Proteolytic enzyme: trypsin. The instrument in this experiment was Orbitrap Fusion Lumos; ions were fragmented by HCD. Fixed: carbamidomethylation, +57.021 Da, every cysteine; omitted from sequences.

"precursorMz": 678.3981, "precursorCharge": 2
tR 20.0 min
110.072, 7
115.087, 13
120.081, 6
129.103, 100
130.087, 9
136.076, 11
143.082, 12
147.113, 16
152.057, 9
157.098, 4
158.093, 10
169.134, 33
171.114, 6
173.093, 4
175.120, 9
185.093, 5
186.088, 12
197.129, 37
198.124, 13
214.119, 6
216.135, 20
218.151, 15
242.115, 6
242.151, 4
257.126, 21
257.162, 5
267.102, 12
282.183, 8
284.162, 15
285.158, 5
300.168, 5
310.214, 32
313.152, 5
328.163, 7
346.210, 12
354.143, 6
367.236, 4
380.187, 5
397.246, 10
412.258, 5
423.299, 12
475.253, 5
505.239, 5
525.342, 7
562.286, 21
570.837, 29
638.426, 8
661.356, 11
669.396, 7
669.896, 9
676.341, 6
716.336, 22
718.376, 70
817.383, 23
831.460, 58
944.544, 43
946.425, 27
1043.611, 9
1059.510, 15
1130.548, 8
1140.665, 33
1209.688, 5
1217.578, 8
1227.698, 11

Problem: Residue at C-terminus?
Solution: Lysine, symbol K.

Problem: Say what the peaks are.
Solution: 147.11 is y1 +K; 218.15 is y2 +A; 346.21 is y4 +GA; 475.25 is y5 +E; 562.29 is y6 +S; 661.36 is y7 +V; 718.38 is y8 +G; 831.46 is y9 +L; 944.54 is y10 +I; 1043.61 is y11 +V; 1140.67 is y12 +P; 570.84 is y12 2+; 1227.70 is y13 +S; 216.14 is b2 +KS; 412.26 is b4 +PV; 525.34 is b5 +I; 638.43 is b6 +L; 1209.69 is b13; 129.10 is y1-H2O; 130.09 is y1-NH3; 198.12 is b2-H2O; 669.40 is precursor-H2O 2+; 115.09 is internal AA-CO; 143.08 is internal AA; 157.10 is internal GV; 169.13 is internal PV-CO; 171.11 is internal LG; 185.09 is internal SP; 197.13 is internal PV; 284.16 is internal SPV; 310.21 is internal PVI; 397.25 is internal SPVI; 423.30 is internal PVIL; 669.90 is precursor-H2O 2+ iso1

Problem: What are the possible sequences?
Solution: KSPVILGVSEGAAK, 99%

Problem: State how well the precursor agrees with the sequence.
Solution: Calculated m/z: 678.3983; error: -0.3 ppm.

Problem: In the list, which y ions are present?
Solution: y1, y2, y4, y5, y6, y7, y8, y9, y10, y11, y12 and y13.

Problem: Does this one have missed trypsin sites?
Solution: Yes: after K1 (1 in all).